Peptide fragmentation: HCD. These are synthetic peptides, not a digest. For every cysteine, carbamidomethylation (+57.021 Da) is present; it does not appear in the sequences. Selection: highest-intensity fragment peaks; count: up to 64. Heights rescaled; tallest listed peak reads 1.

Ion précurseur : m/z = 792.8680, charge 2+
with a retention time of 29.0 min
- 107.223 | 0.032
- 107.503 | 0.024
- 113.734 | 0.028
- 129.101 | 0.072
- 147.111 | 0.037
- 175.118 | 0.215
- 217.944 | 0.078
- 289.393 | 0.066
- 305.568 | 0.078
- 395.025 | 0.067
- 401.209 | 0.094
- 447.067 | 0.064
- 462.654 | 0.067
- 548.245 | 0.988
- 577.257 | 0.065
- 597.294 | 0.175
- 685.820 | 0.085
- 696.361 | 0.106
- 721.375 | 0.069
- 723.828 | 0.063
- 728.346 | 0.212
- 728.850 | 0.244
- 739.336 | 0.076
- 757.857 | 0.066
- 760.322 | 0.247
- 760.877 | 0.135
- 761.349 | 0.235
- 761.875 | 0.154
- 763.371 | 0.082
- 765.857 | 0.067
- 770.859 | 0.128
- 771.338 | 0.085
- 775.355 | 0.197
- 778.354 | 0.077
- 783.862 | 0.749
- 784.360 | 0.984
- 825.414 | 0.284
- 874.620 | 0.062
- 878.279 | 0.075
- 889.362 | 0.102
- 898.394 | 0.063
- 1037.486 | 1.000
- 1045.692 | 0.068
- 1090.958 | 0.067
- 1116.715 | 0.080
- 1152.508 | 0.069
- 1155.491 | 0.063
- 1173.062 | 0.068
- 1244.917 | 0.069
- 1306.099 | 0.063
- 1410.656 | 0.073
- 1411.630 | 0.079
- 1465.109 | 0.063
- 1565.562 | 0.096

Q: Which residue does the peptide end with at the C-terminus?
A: Residue: arginine (R).

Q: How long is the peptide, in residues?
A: 13 residues.

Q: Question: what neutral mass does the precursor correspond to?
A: Using (m/z − 1.00728) × 2, the mass is 1583.721 Da.

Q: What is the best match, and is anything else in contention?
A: ERFDPDEYSTAVR 0.99

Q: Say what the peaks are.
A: 175.118 (y1), 696.361 (y6), 825.414 (y7), 1037.486 (y9), 1152.508 (y10), 728.346 (y12²⁺), 548.245 (b4), 760.322 (b6), 889.362 (b7), 783.862 (precursor-H2O²⁺), 784.360 (precursor-NH3²⁺), 728.850 (y12²⁺ iso1)